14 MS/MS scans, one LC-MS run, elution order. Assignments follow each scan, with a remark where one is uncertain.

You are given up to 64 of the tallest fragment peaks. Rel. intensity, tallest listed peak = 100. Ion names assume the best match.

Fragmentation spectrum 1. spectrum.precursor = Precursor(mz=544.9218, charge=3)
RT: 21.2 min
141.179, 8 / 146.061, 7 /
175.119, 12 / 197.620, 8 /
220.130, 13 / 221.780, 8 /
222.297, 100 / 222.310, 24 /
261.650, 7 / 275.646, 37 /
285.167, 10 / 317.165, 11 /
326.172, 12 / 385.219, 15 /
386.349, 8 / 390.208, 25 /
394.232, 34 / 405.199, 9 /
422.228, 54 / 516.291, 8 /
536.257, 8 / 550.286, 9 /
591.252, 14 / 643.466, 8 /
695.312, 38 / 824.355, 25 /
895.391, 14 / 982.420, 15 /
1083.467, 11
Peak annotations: {"175.119": "y1", "275.646": "b5^2", "285.167": "b3", "317.165": "b6-18^2", "326.172": "b6^2", "390.208": "y4", "394.232": "a4", "405.199": "b8^2", "422.228": "b4", "550.286": "b5", "591.252": "y5-17", "695.312": "y6", "824.355": "y7", "895.391": "y8", "982.420": "y9", "1083.467": "y10"}
Candidates:
- RAGHQTSAESW(+31.99)GTGR [very likely, 90%]

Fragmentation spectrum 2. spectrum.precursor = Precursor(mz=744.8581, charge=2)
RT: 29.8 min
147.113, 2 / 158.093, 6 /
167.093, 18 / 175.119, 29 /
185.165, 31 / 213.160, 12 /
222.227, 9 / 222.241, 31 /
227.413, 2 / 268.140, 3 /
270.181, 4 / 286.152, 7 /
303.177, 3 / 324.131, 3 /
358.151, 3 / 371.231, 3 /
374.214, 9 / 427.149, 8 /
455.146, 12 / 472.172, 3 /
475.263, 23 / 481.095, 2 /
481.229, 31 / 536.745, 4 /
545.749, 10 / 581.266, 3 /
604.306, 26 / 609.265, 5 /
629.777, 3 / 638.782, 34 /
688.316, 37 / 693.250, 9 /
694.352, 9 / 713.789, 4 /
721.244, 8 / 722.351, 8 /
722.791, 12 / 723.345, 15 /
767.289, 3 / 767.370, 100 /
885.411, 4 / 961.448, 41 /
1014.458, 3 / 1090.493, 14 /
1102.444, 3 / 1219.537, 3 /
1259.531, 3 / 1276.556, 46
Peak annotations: {"158.093": "y1-17", "175.119": "y1", "185.165": "a2", "213.160": "b2", "270.181": "b3", "286.152": "y2-17", "303.177": "y2", "324.131": "int EH(+57.02)", "358.151": "int H(+57.02)Y", "374.214": "y3", "475.263": "y4", "481.229": "y7^2", "536.745": "y8-18^2", "545.749": "y8^2", "604.306": "y5", "629.777": "y10-18^2", "638.782": "y10^2", "688.316": "y11^2", "694.352": "a6", "722.351": "b6", "767.370": "y6", "885.411": "b7", "961.448": "y7", "1014.458": "b8", "1090.493": "y8", "1219.537": "y9", "1259.531": "y10-17", "1276.556": "y10"}
Candidates:
- IVGEEH(+57.02)YETAQR [likely, 75%]

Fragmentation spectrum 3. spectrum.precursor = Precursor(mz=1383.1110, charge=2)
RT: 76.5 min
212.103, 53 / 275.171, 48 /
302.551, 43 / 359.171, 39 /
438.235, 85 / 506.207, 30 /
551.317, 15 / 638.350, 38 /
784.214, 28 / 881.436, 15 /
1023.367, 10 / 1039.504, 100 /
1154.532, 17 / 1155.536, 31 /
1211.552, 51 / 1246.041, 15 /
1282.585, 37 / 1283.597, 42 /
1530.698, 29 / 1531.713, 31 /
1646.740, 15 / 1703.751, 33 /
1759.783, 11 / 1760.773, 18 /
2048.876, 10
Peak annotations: {"212.103": "int PN", "275.171": "y3", "359.171": "int PNF", "438.235": "y4", "506.207": "int PNFM(+15.99)", "551.317": "y5", "638.350": "y6", "881.436": "y9", "1039.504": "y11", "1154.532": "y12", "1211.552": "y13", "1282.585": "y14", "1283.597": "y14 13C", "1530.698": "y16", "1531.713": "y16 13C", "1759.783": "y19", "1760.773": "y19 13C"}
Candidates:
- VIPNFM(+15.99)C(+57.02)QGGDFTAGN(+0.98)GTGGESIYGAK [very likely, 90%]

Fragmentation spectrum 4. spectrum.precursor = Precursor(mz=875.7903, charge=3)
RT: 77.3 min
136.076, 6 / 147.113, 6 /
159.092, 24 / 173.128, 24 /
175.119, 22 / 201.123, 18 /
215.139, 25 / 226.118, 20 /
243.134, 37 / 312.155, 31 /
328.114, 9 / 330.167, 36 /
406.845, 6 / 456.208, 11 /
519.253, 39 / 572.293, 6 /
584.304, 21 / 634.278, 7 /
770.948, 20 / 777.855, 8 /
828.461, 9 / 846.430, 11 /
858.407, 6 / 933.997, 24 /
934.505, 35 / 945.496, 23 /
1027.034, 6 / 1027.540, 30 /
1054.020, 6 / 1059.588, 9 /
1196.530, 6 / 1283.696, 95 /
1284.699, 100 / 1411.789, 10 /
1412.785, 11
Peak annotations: {"159.092": "Imm-W", "173.128": "int SL-28", "175.119": "y1", "201.123": "int SL", "215.139": "a2", "226.118": "int PQ", "243.134": "b2", "312.155": "b3-18", "328.114": "int PDD", "330.167": "b3", "456.208": "int PDDK", "519.253": "y4", "572.293": "b5", "584.304": "int PDDKK", "634.278": "y5", "846.430": "y7", "933.997": "y16^2", "934.505": "y16^2 13C", "945.496": "y8", "1027.034": "y17^2", "1027.540": "y17^2 13C", "1283.696": "y11", "1284.699": "y11 13C", "1411.789": "y12", "1412.785": "y12 13C"}
Candidates:
- LESLEWPDDKKPQIVLVDQSER with an M+1 precursor [near certain, 99%]

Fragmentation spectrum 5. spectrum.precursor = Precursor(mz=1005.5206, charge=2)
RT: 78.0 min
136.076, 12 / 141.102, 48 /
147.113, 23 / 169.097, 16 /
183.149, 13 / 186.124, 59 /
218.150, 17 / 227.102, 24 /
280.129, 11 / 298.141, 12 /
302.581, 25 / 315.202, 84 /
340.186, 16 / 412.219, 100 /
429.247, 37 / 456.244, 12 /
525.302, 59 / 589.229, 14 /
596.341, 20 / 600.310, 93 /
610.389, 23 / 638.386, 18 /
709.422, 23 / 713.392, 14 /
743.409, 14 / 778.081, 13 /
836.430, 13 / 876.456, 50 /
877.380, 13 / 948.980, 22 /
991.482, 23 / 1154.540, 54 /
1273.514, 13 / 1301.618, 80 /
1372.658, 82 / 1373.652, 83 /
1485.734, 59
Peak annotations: {"136.076": "Imm-Y", "141.102": "int PA-28", "147.113": "y1", "169.097": "int PA", "183.149": "a2", "218.150": "y2", "227.102": "int PE", "315.202": "y3", "340.186": "b3", "412.219": "y4-17", "429.247": "y4", "525.302": "b4", "589.229": "int FYDY", "596.341": "int PEK(+57.02)LA", "600.310": "y6", "610.389": "a5", "638.386": "b5", "709.422": "b6", "713.392": "y7", "743.409": "int PEK(+57.02)LAF", "876.456": "y8", "948.980": "y16^2", "991.482": "y9", "1154.540": "y10", "1301.618": "y11", "1372.658": "y12", "1373.652": "y12 13C", "1485.734": "y13"}
Candidates:
- IPEK(+57.02)LAFYDYIGNNPAK [likely, 75%]

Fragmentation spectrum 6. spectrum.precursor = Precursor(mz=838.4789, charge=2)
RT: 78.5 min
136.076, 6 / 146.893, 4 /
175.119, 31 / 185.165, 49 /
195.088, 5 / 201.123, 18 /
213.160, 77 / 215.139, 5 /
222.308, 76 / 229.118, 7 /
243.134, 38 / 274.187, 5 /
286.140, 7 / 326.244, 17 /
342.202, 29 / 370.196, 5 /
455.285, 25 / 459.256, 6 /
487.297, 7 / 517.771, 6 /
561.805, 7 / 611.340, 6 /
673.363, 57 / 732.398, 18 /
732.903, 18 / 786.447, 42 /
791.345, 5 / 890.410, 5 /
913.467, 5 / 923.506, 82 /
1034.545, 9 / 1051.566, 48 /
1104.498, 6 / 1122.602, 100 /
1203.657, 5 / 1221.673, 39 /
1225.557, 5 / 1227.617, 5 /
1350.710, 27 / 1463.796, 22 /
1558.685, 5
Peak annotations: {"175.119": "y1", "185.165": "a2", "201.123": "int EV-28", "213.160": "b2", "215.139": "int LE-28", "229.118": "int EV", "243.134": "int LE", "274.187": "y2", "326.244": "b3", "342.202": "int VLE", "455.285": "b4", "517.771": "y9-17^2", "561.805": "y10^2", "611.340": "y11^2", "673.363": "y6", "732.398": "y13^2", "732.903": "y13^2 13C", "786.447": "y7", "923.506": "y8", "1034.545": "y9-17", "1051.566": "y9", "1122.602": "y10", "1203.657": "y11-18", "1221.673": "y11", "1350.710": "y12", "1463.796": "y13"}
Candidates:
- LVLEVAQHLGE(+57.02)GVVR [toss-up, 50%]

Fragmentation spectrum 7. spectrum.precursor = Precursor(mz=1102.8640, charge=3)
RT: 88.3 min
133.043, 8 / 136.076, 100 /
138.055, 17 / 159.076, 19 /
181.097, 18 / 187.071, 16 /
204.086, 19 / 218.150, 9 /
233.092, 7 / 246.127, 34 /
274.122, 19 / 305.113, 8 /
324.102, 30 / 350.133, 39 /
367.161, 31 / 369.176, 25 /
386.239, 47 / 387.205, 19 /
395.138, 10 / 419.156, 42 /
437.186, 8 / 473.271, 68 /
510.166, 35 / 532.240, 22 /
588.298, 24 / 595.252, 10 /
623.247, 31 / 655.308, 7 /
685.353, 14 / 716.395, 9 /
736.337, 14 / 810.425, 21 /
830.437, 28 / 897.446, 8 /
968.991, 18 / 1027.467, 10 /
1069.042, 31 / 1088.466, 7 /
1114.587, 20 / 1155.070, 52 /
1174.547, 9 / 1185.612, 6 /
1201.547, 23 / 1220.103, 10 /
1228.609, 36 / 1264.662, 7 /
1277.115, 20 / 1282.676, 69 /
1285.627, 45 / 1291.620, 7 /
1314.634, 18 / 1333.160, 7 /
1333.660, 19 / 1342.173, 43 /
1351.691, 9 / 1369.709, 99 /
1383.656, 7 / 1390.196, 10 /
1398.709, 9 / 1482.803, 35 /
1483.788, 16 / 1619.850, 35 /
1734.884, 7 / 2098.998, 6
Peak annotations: {"133.043": "Imm-C(cam)", "136.076": "Imm-Y", "159.076": "a2", "187.071": "b2", "218.150": "y2", "246.127": "int C(+57.02)L-28", "274.122": "int C(+57.02)L", "324.102": "int YC(+57.02)", "350.133": "b3", "386.239": "y4", "387.205": "int C(+57.02)LL", "395.138": "int AYC(+57.02)", "437.186": "int YC(+57.02)L", "473.271": "y5", "510.166": "b4", "588.298": "y6", "595.252": "a5", "623.247": "b5", "685.353": "y14^2", "716.395": "y7", "736.337": "b6", "810.425": "y16^2", "830.437": "y8", "968.991": "y19^2", "1069.042": "y21^2", "1114.587": "y11", "1155.070": "y23^2", "1185.612": "y12", "1220.103": "y24-17^2", "1228.609": "y24^2", "1264.662": "y13-18", "1277.115": "y25-17^2", "1282.676": "y13", "1285.627": "y25^2", "1333.160": "y26-18^2", "1333.660": "y26-17^2", "1342.173": "y26^2", "1351.691": "y14-18", "1369.709": "y14", "1390.196": "y27-17^2", "1398.709": "y27^2", "1482.803": "y15", "1619.850": "y16", "1734.884": "y17"}
Candidates:
- DAYC(+57.02)LLNFGDSITTDHISPAGNINKDSPAAK with an M+1 precursor [near certain, 99%]

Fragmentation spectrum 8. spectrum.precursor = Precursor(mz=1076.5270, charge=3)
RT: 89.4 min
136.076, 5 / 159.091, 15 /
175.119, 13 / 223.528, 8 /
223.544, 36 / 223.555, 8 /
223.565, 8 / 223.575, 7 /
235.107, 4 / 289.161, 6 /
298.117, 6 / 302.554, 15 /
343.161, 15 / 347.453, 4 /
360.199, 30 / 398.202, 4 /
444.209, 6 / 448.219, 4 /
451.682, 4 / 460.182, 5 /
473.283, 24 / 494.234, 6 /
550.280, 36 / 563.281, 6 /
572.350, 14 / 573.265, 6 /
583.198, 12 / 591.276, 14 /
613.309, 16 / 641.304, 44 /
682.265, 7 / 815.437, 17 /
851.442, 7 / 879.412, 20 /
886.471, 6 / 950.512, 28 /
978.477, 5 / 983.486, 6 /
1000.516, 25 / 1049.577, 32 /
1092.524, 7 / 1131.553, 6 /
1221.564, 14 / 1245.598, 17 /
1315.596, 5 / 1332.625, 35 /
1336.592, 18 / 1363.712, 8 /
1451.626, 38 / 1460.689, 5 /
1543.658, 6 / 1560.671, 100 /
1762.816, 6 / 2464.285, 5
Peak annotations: {"159.091": "Imm-W", "175.119": "y1", "289.161": "y2", "343.161": "int NEV", "360.199": "y3", "473.283": "y4", "494.234": "b4", "572.350": "y5", "613.309": "a5", "641.304": "b5", "815.437": "y7", "851.442": "b7", "886.471": "y8", "950.512": "b8", "983.486": "y9-17", "1000.516": "y9", "1049.577": "b9", "1131.553": "y10", "1245.598": "y11", "1315.596": "y12-17", "1332.625": "y12", "1363.712": "b11", "1460.689": "y13", "1762.816": "y17"}
Candidates:
- LNEHFPLVVWQTGSGTQSNMNANEVIANR with an M+1 precursor [near certain, 99%]

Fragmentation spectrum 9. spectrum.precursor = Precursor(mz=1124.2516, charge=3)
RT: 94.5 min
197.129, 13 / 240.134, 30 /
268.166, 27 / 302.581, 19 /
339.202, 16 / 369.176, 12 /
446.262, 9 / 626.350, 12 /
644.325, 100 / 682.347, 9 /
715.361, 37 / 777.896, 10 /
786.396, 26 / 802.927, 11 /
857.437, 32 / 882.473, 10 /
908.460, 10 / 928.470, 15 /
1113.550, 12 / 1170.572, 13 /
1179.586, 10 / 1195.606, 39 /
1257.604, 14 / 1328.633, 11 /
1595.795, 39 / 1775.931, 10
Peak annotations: {"197.129": "int PV", "240.134": "int APA", "268.166": "int VAP", "339.202": "int PAAV", "369.176": "int PAAE", "626.350": "b6", "644.325": "y6", "715.361": "y7", "786.396": "y8", "857.437": "y9", "882.473": "b9", "928.470": "y10", "1113.550": "y13", "1170.572": "y14", "1195.606": "b14", "1257.604": "y15", "1328.633": "y16", "1595.795": "y19"}
Candidates:
- NLGDLIANAAGGGAPAAVAVAPVAASGGGAAAAAPAAEEK with an M+1 precursor [very likely, 90%]

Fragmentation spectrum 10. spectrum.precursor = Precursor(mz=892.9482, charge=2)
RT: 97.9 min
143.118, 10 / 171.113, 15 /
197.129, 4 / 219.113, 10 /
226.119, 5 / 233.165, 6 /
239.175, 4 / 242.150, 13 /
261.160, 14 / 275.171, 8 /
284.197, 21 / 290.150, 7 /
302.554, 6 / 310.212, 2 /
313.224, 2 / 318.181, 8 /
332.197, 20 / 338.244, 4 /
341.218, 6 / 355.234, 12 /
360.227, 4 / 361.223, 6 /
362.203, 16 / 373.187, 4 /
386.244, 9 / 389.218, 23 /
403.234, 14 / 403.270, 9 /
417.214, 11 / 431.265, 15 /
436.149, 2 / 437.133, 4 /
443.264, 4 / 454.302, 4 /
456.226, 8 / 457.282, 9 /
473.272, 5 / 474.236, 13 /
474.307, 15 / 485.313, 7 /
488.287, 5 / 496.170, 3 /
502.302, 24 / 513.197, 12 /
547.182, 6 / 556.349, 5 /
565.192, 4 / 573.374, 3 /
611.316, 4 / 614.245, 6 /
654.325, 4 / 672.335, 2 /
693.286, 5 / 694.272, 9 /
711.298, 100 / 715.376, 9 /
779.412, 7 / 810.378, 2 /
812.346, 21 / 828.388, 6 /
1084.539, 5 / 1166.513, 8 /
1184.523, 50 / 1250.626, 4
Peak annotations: {"143.118": "a2", "171.113": "b2", "197.129": "int VP", "219.113": "int FA", "226.119": "int PGA", "233.165": "int LF-28", "261.160": "int LF", "275.171": "y2", "284.197": "b3", "318.181": "int FAV", "332.197": "int LFA", "360.227": "int VLF", "362.203": "y3", "373.187": "int PGAF", "403.270": "a4", "417.214": "int AFTP", "431.265": "b4", "437.133": "int PTC(+47.98)S", "474.236": "int PGAFT", "474.307": "a5", "496.170": "y4-17", "502.302": "b5", "513.197": "y4", "565.192": "int PTC(+47.98)SQ", "614.245": "y5", "693.286": "y6-18", "694.272": "y6-17", "711.298": "y6", "812.346": "y7", "1166.513": "y11-18", "1184.523": "y11"}
Candidates:
- AVLFAVPGAFTPTC(+47.98)SQK [very likely, 90%]

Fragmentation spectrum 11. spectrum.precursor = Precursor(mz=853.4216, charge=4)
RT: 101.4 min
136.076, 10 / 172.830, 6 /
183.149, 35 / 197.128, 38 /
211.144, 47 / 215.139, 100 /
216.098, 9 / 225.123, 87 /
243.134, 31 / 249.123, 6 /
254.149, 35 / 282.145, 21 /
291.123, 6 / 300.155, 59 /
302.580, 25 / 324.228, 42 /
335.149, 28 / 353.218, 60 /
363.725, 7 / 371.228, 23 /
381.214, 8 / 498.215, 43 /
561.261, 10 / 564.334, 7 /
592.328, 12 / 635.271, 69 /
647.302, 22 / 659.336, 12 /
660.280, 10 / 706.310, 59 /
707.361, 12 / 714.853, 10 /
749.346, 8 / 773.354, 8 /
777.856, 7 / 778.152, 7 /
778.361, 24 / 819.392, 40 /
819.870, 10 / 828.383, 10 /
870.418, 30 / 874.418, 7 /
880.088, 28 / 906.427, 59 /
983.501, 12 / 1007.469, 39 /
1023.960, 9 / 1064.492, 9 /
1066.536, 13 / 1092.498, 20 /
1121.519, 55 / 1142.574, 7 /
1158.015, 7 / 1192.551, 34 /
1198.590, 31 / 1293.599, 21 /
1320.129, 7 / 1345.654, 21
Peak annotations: {"136.076": "Imm-Y", "216.098": "int TGG", "254.149": "int GVP", "282.145": "int ELG-18", "300.155": "int ELG", "324.228": "int PII", "335.149": "y2", "498.215": "y3", "561.261": "y9^2", "592.328": "int PIIMH", "635.271": "y4", "647.302": "y11^2", "706.310": "y5", "749.346": "y13^2", "777.856": "y14^2", "819.392": "y6", "819.870": "y15-17^2", "828.383": "y15^2", "880.088": "y23^3", "906.427": "y7", "1007.469": "y8", "1023.960": "y18^2", "1092.498": "y19^2", "1121.519": "y9", "1158.015": "y20^2", "1192.551": "y10", "1293.599": "y11"}
Candidates:
- FARELGVPIIMHDYLTGGFTANTSLAHYC(+57.02)R [near certain, 99%]

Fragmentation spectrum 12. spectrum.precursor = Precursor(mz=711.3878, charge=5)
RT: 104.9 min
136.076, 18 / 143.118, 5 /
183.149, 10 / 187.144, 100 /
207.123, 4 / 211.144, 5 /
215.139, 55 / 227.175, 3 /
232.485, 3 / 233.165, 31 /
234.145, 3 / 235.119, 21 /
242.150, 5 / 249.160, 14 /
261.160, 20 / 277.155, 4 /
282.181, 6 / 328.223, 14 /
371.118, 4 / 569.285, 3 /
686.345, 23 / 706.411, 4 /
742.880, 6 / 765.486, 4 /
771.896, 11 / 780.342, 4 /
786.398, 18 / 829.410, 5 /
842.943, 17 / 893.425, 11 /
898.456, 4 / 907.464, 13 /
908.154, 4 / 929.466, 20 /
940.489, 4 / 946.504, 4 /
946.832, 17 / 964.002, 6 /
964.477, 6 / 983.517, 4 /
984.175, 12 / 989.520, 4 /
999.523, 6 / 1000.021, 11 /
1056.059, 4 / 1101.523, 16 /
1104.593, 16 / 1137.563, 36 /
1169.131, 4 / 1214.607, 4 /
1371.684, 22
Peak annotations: nothing assigned
Candidates: none found

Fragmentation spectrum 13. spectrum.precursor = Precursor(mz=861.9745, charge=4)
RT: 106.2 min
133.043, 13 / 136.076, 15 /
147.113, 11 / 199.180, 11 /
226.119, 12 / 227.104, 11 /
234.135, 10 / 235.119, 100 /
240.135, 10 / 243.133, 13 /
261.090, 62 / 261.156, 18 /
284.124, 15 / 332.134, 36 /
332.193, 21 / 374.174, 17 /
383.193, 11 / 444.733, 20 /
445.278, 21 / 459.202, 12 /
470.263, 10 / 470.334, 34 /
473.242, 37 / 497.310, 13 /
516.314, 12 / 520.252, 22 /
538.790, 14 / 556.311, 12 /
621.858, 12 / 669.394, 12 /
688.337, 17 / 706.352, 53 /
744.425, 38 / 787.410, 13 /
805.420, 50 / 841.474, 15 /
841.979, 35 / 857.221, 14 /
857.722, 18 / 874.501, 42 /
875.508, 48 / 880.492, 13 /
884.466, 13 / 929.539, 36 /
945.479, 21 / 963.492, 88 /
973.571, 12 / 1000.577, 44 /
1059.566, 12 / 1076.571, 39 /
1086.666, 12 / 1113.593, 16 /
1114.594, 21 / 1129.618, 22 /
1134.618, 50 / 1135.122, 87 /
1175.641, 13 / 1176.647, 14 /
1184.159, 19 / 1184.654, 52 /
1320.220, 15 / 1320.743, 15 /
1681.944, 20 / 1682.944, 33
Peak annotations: {"133.043": "Imm-C(cam)", "147.113": "y1", "235.119": "b2", "243.133": "int IE", "261.156": "y2", "284.124": "int PDA", "332.134": "b3-18", "332.193": "y3", "383.193": "int PDAV", "444.733": "b9-18^2", "445.278": "y4", "473.242": "b10-18^2", "516.314": "y5", "520.252": "b5", "538.790": "b11^2", "556.311": "y11-18^2", "621.858": "y12^2", "688.337": "b7-18", "706.352": "b7", "744.425": "y7", "787.410": "b8-18", "805.420": "b8", "841.474": "y17^2", "841.979": "y17^2 13C", "857.221": "p-17^4", "929.539": "y9", "945.479": "b10-18", "963.492": "b10", "1000.577": "y10", "1076.571": "b11", "1129.618": "y11", "1134.618": "y23^2", "1135.122": "y23^2 13C", "1175.641": "b12", "1176.647": "b12 13C", "1184.159": "y24^2", "1184.654": "y24^2 13C", "1681.944": "y17", "1682.944": "y17 13C"}
Candidates:
- HPDAVSVVTGIVGC(+57.02)AGLKPTVAAIEAGKDIALANK with an M+2 precursor [near certain, 99%]

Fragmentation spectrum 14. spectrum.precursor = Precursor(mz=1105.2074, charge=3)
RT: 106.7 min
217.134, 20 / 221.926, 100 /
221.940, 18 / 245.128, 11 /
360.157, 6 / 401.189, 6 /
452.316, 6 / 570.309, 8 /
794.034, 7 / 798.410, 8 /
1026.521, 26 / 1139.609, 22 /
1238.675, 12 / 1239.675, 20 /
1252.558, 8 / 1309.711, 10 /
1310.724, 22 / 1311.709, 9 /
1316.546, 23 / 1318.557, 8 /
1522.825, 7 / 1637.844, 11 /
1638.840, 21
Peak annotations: {"360.157": "int DPF", "570.309": "b10^2", "798.410": "b7", "1026.521": "b9", "1139.609": "b10", "1238.675": "b11", "1239.675": "b11 13C", "1252.558": "y10-64", "1309.711": "b12", "1310.724": "b12 13C", "1316.546": "y10", "1522.825": "b14", "1637.844": "b15", "1638.840": "b15 13C"}
Candidates:
- VALQRDDVELVAVNDPFITTDYMTYM(+15.99)FK with an M+3 precursor [toss-up, 45%]
- VALQRDDVELVAVNDPFITTDYM(+15.99)TYMFK with an M+3 precursor [toss-up, 45%]
Too few site-determining ions to place the modification firmly.

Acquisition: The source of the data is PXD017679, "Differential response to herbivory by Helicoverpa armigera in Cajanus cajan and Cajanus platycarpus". The sample derives from Cajanus cajan. Sample conditions: material: leaf. The proteins were cleaved with trypsin. Note that the instrument was Q Exactive HF.